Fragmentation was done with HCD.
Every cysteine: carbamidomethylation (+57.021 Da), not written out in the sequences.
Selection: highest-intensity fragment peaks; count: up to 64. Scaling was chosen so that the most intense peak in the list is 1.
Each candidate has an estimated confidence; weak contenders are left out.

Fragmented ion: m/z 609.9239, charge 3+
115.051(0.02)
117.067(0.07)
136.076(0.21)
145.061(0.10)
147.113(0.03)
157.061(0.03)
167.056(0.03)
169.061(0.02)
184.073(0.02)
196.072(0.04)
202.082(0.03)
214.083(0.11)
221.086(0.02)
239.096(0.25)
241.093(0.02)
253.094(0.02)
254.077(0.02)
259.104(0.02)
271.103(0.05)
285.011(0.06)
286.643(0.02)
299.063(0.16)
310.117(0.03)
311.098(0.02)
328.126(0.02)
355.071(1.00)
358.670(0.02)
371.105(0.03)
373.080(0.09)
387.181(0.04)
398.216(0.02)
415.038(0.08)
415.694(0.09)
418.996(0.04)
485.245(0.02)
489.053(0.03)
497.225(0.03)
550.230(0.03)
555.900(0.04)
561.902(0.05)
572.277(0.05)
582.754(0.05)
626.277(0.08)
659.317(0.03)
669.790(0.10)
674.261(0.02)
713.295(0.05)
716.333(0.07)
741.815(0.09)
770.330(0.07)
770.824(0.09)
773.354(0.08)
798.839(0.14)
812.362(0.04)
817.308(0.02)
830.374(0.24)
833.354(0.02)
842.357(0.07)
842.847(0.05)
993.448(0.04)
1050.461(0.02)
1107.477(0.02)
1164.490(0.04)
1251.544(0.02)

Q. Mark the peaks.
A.
ion	m/z
y1 +K	147.113
y4 +GGH	398.216
y5 +S	485.245
y6 +S	572.277
y6^2+	286.643
y7 +S	659.317
y8 +G	716.333
y8^2+	358.670
y9 +G	773.354
y9^2+	387.181
y10 +G	830.374
y10^2+	415.694
y11 +Y	993.448
y11^2+	497.225
y12 +G	1050.461
y13 +G	1107.477
y14 +G	1164.490
y14^2+	582.754
y15 +S	1251.544
y15^2+	626.277
y16^2+ +S	669.790
y17^2+ +S	713.295
y18^2+ +G	741.815
y19^2+ +G	770.330
y20^2+ +G	798.839
y21^2+ +S	842.357
y21^3+	561.902
b2 +GS	145.061
y10-H2O	812.362
y21-H2O^2+	833.354
b3-H2O	214.083
b4-H2O	271.103
b5-H2O	328.126
b12-H2O	817.308
a2	117.067
int GG	115.051
int SGG-H2O	184.073
int SGG	202.082
int SGGG	259.104
imm Y	136.076

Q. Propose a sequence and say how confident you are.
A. GSSGGGSSSGGGYGGGSSSGGHK [very strong]